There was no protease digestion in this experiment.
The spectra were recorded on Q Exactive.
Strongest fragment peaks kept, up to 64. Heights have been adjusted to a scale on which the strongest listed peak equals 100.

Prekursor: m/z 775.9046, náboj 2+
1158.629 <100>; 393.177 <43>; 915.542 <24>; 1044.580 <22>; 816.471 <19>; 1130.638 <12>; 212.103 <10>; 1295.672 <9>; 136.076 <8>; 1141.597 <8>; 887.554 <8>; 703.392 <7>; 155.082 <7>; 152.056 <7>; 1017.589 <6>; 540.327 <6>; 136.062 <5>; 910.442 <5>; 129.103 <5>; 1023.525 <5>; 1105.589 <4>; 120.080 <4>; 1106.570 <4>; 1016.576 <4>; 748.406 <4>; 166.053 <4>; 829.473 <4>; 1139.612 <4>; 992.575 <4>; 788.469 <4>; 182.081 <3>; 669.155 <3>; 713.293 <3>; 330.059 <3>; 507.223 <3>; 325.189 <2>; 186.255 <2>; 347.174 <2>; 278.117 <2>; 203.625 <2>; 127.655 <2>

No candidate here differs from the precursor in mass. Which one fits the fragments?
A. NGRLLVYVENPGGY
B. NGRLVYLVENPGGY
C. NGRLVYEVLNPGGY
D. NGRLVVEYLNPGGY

Option B. How many b and y ions match? 7 for A, 9 for B, 7 for C and 6 for D.

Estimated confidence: 0.99
Assigned peaks: imm. Y (136.076); internal PG (155.082); y1 (182.081); internal NP (212.103); y4 (393.177); y5 (507.223); b5 (540.327); b6 (703.392); b7 (816.471); b8 (915.542); b9 (1044.580); a10 (1130.638); b10-NH3 (1141.597); b10 (1158.629); b12-NH3 (1295.672)